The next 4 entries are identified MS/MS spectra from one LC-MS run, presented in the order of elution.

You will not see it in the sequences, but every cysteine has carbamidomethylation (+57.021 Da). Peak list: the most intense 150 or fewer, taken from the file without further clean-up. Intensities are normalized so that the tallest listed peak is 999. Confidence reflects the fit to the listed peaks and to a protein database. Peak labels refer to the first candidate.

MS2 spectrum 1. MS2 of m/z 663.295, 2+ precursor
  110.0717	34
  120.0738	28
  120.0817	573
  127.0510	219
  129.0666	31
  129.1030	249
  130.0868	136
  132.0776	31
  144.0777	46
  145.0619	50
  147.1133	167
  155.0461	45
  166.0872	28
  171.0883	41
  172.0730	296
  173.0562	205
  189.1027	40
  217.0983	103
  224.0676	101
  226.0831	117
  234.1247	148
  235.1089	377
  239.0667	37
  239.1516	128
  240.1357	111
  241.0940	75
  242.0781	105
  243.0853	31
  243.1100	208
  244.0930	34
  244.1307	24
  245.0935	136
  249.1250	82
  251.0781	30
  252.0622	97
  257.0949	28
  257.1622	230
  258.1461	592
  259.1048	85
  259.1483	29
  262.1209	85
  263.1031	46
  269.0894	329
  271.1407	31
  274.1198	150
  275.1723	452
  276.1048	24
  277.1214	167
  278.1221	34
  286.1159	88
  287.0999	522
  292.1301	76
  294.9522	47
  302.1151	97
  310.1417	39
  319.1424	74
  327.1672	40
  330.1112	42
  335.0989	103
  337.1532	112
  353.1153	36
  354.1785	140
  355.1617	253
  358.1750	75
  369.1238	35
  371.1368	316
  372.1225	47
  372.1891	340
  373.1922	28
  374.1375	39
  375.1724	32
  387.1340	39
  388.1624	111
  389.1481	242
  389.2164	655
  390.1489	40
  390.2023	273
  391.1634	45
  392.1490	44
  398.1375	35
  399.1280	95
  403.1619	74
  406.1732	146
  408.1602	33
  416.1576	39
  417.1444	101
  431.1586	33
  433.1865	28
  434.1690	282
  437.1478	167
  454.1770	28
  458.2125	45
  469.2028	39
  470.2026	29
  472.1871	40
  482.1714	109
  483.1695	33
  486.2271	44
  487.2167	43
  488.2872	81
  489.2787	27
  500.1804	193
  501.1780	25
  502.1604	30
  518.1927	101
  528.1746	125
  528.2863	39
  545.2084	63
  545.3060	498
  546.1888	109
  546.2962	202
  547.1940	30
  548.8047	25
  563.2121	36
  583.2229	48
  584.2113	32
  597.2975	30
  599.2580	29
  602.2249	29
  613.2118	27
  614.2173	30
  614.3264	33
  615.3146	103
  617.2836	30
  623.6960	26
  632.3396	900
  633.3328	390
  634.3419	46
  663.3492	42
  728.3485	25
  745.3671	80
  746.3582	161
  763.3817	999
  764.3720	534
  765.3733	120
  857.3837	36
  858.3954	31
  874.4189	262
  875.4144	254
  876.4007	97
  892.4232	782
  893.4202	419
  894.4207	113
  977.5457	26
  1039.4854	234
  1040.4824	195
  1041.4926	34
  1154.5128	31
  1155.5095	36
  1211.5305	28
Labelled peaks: 147.1133 -> y1, 275.1723 -> y2, 389.2164 -> y3, 488.2872 -> y4, 545.3060 -> y5, 632.3396 -> y6, 763.3817 -> y7, 892.4232 -> y8, 1039.4854 -> y9, 173.0562 -> b2, 287.0999 -> b3, 434.1690 -> b4, 563.2121 -> b5, 129.1030 -> y1-H2O, 130.0868 -> y1-NH3, 257.1622 -> y2-H2O, 258.1461 -> y2-NH3, 372.1891 -> y3-NH3, 614.3264 -> y6-H2O, 615.3146 -> y6-NH3, 745.3671 -> y7-H2O, 746.3582 -> y7-NH3, 874.4189 -> y8-H2O, 155.0461 -> b2-H2O, 269.0894 -> b3-H2O, 416.1576 -> b4-H2O, 417.1444 -> b4-NH3, 546.1888 -> b5-NH3, 145.0619 -> a2, 259.1048 -> a3, 406.1732 -> a4, 144.0777 -> internal GN-CO, 172.0730 -> internal GN, 234.1247 -> internal NF-CO, 243.1100 -> internal NQ, 244.1307 -> internal SGV, 249.1250 -> internal FE-CO, 262.1209 -> internal NF, 271.1407 -> internal GVN, 276.1048 -> internal MSG, 277.1214 -> internal FE, 319.1424 -> internal GNF, 358.1750 -> internal SGVN, 375.1724 -> internal MSGV, 390.1489 -> internal FEM-H2O, 391.1634 -> internal NFE, 408.1602 -> internal FEM, 120.0817 -> imm(F), 259.1483 -> y2-NH3 iso1, 278.1221 -> internal FE iso1, 373.1922 -> y3-NH3 iso1, 547.1940 -> b5-NH3 iso1, 875.4144 -> y8-H2O iso1, 893.4202 -> y8 iso1, 894.4207 -> y8 iso2, 1040.4824 -> y9 iso1, 1041.4926 -> y9 iso2
Likeliest peptide: N(deam)GNFEMSGVNQK
Conf.: good
Close rivals: NGN(deam)FEMSGVNQK [speculative]
Elemental formula: C54H84N16O21S
Monoisotopic mass: 1324.5718 Da
Intensity explained: 61%
Precursor neutral mass: 1324.575 Da
Order taken from the database: N1-G2

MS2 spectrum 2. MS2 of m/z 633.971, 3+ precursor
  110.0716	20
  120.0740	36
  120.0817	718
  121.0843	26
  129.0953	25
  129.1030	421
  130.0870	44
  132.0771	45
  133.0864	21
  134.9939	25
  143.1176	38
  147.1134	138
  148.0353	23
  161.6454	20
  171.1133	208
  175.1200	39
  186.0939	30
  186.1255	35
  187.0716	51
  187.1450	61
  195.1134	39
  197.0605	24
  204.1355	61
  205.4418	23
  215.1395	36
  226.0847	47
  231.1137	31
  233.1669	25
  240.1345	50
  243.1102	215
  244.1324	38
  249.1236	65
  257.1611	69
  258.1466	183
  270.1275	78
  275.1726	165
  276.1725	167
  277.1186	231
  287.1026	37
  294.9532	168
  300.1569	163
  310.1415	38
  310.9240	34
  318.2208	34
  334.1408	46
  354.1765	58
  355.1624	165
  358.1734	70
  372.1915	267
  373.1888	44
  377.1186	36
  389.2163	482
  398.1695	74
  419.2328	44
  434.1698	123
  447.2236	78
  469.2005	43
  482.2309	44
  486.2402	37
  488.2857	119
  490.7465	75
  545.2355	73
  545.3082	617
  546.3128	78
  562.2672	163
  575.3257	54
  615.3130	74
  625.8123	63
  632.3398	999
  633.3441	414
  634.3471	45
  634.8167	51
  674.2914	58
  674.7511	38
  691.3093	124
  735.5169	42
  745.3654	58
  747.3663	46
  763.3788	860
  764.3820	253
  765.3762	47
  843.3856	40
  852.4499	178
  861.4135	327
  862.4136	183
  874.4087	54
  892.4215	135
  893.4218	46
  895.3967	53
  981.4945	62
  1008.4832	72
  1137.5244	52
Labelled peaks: 147.1134 -> y1, 275.1726 -> y2, 389.2163 -> y3, 195.1134 -> y3++, 488.2857 -> y4, 545.3082 -> y5, 632.3398 -> y6, 763.3788 -> y7, 892.4215 -> y8, 171.1133 -> b2, 300.1569 -> b3, 447.2236 -> b4, 575.3257 -> b5, 747.3663 -> b7, 861.4135 -> b8, 1008.4832 -> b9, 1137.5244 -> b10, 129.1030 -> y1-H2O, 130.0870 -> y1-NH3, 257.1611 -> y2-H2O, 258.1466 -> y2-NH3, 372.1915 -> y3-NH3, 615.3130 -> y6-NH3, 745.3654 -> y7-H2O, 373.1888 -> y7-H2O++, 874.4087 -> y8-H2O, 143.1176 -> a2, 419.2328 -> a4, 187.0716 -> internal GE, 243.1102 -> internal NQ, 244.1324 -> internal KN(deam), 249.1236 -> internal EF-CO, 276.1725 -> internal FK, 277.1186 -> internal EF, 287.1026 -> internal N(deam)GN, 334.1408 -> internal GEF, 358.1734 -> internal SGVN, 434.1698 -> internal N(deam)GNF, 120.0817 -> imm(F), 121.0843 -> imm(F) iso1, 546.3128 -> y5 iso1, 633.3441 -> y6 iso1, 634.3471 -> y6 iso2, 764.3820 -> y7 iso1, 862.4136 -> b8 iso1, 893.4218 -> y8 iso1
Likeliest peptide: LGEFKN(deam)GNFEMSGVNQK
Conf.: good
Close rivals: nothing close
Elemental formula: C82H126N22O28S
Monoisotopic mass: 1898.8833 Da
Intensity explained: 77%
Precursor neutral mass: 1898.891 Da
Order taken from the database: L1-G2, N6-G7

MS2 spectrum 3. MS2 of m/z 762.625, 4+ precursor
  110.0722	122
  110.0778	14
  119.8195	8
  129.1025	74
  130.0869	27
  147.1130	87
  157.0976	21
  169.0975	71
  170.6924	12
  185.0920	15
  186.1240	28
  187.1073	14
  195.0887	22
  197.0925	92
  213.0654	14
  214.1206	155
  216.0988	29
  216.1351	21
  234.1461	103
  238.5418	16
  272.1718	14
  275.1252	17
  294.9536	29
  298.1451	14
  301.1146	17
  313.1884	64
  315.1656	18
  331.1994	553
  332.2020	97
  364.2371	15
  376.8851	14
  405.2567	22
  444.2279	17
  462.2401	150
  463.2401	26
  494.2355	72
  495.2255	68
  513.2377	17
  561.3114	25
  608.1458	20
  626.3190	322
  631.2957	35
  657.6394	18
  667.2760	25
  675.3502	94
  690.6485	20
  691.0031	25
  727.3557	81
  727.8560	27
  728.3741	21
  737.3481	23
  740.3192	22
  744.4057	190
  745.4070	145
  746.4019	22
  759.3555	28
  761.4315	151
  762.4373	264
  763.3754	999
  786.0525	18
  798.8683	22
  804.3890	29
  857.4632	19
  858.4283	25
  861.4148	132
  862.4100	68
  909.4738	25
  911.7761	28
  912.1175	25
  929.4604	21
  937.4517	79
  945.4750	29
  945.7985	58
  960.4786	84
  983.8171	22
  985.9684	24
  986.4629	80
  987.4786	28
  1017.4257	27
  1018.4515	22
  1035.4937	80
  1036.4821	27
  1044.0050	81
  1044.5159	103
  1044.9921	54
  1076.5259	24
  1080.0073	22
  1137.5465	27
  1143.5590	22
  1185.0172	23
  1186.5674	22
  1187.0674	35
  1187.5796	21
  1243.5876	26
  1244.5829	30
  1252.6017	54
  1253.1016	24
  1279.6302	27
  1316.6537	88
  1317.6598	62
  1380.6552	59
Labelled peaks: 147.1130 -> y1, 234.1461 -> y2, 331.1994 -> y3, 462.2401 -> y4, 561.3114 -> y5, 675.3502 -> y6, 804.3890 -> y7, 861.4148 -> y8, 960.4786 -> y9, 1316.6537 -> y13, 727.3557 -> y14++, 214.1206 -> b2, 315.1656 -> b3, 1044.0050 -> b19++, 1186.5674 -> b22++, 1243.5876 -> b23++, 129.1025 -> y1-H2O, 130.0869 -> y1-NH3, 216.1351 -> y2-H2O, 313.1884 -> y3-H2O, 157.0976 -> y3-H2O++, 444.2279 -> y4-H2O, 197.0925 -> b2-NH3, 298.1451 -> b3-NH3, 1035.4937 -> b19-NH3++, 186.1240 -> a2, 185.0920 -> internal PS, 195.0887 -> internal HG, 216.0988 -> internal NT, 275.1252 -> internal HH, 301.1146 -> internal GEN, 364.2371 -> internal ILH, 110.0722 -> imm(H), 332.2020 -> y3 iso1, 463.2401 -> y4 iso1, 727.8560 -> y14++ iso1, 1044.5159 -> b19++ iso1, 1187.0674 -> b22++ iso1, 1317.6598 -> y13 iso1
Likeliest peptide: VNTGTEDRQNDILHHGALDVGENVMPSK as its M+1 isotope
Conf.: good
Close rivals: nothing close
Elemental formula: C126H204N40O46S
Monoisotopic mass: 3045.4574 Da
Intensity explained: 42%
Precursor neutral mass: 3046.471 Da (M+1 peak)
Order taken from the database: V1-N2, G4-H14, G16-D19

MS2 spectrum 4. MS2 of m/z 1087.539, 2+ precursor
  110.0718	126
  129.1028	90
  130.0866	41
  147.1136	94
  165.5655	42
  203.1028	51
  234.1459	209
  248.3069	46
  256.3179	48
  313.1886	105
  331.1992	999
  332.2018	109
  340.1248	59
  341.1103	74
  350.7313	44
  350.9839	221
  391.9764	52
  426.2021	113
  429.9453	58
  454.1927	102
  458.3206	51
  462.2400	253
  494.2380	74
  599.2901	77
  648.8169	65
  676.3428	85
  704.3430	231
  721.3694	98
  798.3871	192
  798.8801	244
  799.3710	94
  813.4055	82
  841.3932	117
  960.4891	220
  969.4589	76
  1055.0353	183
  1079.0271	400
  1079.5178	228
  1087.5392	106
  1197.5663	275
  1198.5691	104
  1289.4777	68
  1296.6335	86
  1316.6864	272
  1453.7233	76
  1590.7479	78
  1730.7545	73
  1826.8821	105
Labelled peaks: 147.1136 -> y1, 234.1459 -> y2, 331.1992 -> y3, 462.2400 -> y4, 960.4891 -> y9, 1453.7233 -> y14, 721.3694 -> b6, 129.1028 -> y1-H2O, 130.0866 -> y1-NH3, 313.1886 -> y3-H2O, 340.1248 -> b3-H2O, 341.1103 -> b3-NH3, 454.1927 -> b4-NH3, 704.3430 -> b6-NH3, 841.3932 -> b7-NH3, 969.4589 -> b9-NH3, 1197.5663 -> b11-NH3, 599.2901 -> b11-NH3++, 1296.6335 -> b12-NH3, 648.8169 -> b12-NH3++, 798.3871 -> b15-H2O++, 798.8801 -> b15-NH3++, 1079.0271 -> parent-NH3++, 1087.5392 -> parent++, 110.0718 -> imm(H), 332.2018 -> y3 iso1, 1198.5691 -> b11-NH3 iso1
Likeliest peptide: QNDILHHGALDVGENVMPSK
Conf.: good
Close rivals: nothing close
Elemental formula: C92H148N28O31S
Monoisotopic mass: 2173.0586 Da
Intensity explained: 69%
Precursor neutral mass: 2173.063 Da
Order taken from the database: Q1-H6, H7-D11, V12-V16

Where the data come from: Sample from Homo sapiens. The digest was prepared with trypsin. Frag. method: HCD.